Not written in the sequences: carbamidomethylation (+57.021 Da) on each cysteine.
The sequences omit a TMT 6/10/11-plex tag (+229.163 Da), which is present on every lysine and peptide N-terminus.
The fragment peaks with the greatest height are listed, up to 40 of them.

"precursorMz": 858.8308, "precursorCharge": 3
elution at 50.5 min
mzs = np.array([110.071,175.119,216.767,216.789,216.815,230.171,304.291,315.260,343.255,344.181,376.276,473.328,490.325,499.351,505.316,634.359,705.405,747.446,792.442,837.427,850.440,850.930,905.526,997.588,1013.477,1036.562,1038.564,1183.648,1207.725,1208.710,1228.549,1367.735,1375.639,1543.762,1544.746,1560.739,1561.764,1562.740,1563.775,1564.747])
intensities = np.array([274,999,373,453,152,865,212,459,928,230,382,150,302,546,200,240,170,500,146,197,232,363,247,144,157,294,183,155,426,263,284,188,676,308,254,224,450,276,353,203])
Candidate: IGVPQEQLCLPLHILEEK
Estimated probability: 90%
Modified residues: only the fixed ones; Molecular formula: C111[13C]8H198N26[15N]2O32S; Calculated mass: 2573.4657 Da; Matched intensity: 41%; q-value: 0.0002; Protein: Leucine rich repeats and calponin homology domain containing 3 (Lrch3, A0A8I5ZJI0); Protein's organism: Rattus norvegicus; Observed mass: 2573.471 Da
Marked peaks:
mz,ion
110.071,H immonium
230.171,cleaved tag
315.260,a1
343.255,b1
376.276,y1
499.351,b3
505.316,y2
634.359,y3
747.446,y4
905.526,b14-18^2+
997.588,y6
1038.564,y15^2+
1207.725,y8
1367.735,b10
Looks chimeric with: IFTNSLMFGTSDR, charge 2, m/z 859.45; its peaks: y1 175.119, b2 490.325, b5 792.442, y9 1013.477, y12 1375.639, b12 1543.762

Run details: Source organism: Rattus norvegicus. Experimental condition: material: adenohypophysis; multiplexed conditions: negative control and GnRH (gonadorelin) treated. The digesting enzyme was trypsin. Measured on Q Exactive HF (HCD).